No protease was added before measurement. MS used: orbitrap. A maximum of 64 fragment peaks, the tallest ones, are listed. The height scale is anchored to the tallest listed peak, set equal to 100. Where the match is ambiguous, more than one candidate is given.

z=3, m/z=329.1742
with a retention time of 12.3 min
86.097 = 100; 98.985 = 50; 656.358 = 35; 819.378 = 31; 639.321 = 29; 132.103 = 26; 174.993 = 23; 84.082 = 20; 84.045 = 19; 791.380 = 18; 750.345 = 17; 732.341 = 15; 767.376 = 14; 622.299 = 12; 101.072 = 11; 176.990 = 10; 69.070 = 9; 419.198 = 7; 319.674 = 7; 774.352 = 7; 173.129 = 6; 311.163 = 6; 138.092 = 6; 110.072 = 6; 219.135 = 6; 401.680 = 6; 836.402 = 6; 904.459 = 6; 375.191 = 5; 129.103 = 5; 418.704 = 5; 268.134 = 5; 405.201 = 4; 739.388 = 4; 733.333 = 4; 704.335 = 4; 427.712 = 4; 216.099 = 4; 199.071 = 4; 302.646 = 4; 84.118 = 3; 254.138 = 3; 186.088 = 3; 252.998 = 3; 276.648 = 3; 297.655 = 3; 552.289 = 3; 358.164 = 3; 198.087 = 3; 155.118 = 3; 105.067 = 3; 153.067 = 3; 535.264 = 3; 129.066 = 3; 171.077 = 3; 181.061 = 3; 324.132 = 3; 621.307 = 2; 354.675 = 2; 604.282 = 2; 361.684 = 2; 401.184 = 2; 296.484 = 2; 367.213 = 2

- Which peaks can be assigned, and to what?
  132.103 → y1
219.135 → y2
367.213 → b3
552.289 → b5
276.648 → b5²⁺
639.321 → b6
767.376 → b7
427.712 → b8²⁺
535.264 → b5-NH3
268.134 → b5-NH3²⁺
621.307 → b6-H2O
622.299 → b6-NH3
311.163 → b6-H2O²⁺
750.345 → b7-NH3
375.191 → b7-H2O²⁺
836.402 → b8-H2O
418.704 → b8-H2O²⁺
419.198 → b8-NH3²⁺
739.388 → a7
186.088 → internal-GQ
198.087 → internal-QS-H2O
216.099 → internal-QS
84.045 → imm(Q-NH3)
84.082 → imm(K-NH3)
86.097 → imm(L/I)
101.072 → imm(Q)
110.072 → imm(H)

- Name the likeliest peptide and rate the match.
  KTHGQSQSI
Certainty: high
Other contenders: none close

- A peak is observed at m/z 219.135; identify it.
  The m/z 219.135 peak is y2, meaning the last 2 residues (SI), charge 1+.

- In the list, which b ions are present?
  b3, b5, b6, b7 and b8.

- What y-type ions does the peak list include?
  y1 and y2.

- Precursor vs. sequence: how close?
  The theoretical m/z is 329.1736, which gives an error of +1.9 ppm.